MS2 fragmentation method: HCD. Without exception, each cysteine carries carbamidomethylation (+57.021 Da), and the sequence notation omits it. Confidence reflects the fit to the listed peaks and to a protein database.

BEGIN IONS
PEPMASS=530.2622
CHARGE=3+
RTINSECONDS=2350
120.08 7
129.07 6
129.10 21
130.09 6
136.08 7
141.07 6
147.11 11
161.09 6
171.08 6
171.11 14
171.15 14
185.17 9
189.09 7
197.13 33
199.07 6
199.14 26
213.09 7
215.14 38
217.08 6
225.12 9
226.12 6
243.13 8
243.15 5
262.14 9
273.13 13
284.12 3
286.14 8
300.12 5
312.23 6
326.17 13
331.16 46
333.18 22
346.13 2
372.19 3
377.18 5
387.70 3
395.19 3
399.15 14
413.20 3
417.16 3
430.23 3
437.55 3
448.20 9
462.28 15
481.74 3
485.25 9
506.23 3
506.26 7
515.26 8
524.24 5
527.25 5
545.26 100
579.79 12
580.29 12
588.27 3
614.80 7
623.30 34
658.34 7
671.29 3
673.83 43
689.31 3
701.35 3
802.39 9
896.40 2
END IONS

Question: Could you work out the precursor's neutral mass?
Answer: With 1.00728 as the proton mass, (m/z − 1.00728) × 3 = 1587.765 Da.

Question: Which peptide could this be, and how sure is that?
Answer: ELTSEENKIPDADK
Conf.: 0.99

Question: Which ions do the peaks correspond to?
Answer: y_1-H2O (129.10), y_1-NH3 (130.09), y_1 (147.11), int(TS-CO) (161.09), int(TS-H2O) (171.08), int(TS) (189.09), int(SE-H2O) (199.07), int(PD) (213.09), a_2 (215.14), int(SE) (217.08), b_2-H2O (225.12), b_2 (243.13), int(NK) (243.15), y_2 (262.14), y_5(2+) (273.13), int(PDA) (284.12), b_3-H2O (326.17), y_3 (333.18), int(SEE) (346.13), int(ENK) (372.19), int(PDAD) (399.15), b_4-H2O (413.20), y_4 (448.20), y_9-H2O(2+) (506.26), y_9(2+) (515.26), y_5-H2O (527.25), y_5 (545.26), y_10(2+) (579.79), y_10(2+)+i (580.29), y_11(2+) (623.30), y_6 (658.34), b_6-H2O (671.29), y_12(2+) (673.83)

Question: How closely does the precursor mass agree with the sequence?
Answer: The calculated m/z comes out at 530.2615, for an error of +1.2 ppm.

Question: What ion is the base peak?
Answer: What appears at m/z 545.26 is y_5, namely the last 5 residues (PDADK), charge 1+.